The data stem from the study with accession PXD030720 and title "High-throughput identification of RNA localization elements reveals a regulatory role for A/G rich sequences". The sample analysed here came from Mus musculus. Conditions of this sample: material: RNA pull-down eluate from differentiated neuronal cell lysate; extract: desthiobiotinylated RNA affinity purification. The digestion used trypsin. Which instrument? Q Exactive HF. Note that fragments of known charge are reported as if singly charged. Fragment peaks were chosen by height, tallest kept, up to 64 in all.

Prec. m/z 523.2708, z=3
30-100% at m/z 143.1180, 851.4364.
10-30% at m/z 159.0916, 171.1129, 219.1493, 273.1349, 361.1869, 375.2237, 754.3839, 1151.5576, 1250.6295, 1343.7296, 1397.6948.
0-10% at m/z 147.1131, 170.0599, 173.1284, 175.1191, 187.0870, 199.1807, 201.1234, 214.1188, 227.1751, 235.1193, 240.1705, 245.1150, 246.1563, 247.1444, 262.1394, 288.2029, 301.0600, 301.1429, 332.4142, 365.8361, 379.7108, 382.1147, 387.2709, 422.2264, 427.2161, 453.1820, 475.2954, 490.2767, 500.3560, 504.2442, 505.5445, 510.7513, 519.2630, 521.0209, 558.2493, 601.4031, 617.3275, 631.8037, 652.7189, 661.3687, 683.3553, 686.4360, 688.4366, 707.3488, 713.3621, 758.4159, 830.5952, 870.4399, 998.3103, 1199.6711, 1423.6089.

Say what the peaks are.
175.1191 y1 +R | 246.1563 y2 +A | 504.2442 y4 +EE | 617.3275 y5 +L | 754.3839 y6 +H | 851.4364 y7 +P | 519.2630 y8++ +W | 1151.5576 y9 +N | 1250.6295 y10 +V | 1397.6948 y11 +F | 171.1129 b2 +AV | 510.7513 y8-NH3++ | 143.1180 a2 | 214.1188 int VN | 219.1493 int VF-CO | 235.1193 int PH | 247.1444 int VF | 361.1869 int FVN | 159.0916 immonium W

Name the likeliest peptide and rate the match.
AVFVNWPHLEEAR
Estimated confidence: 0.99
Close rivals: none in contention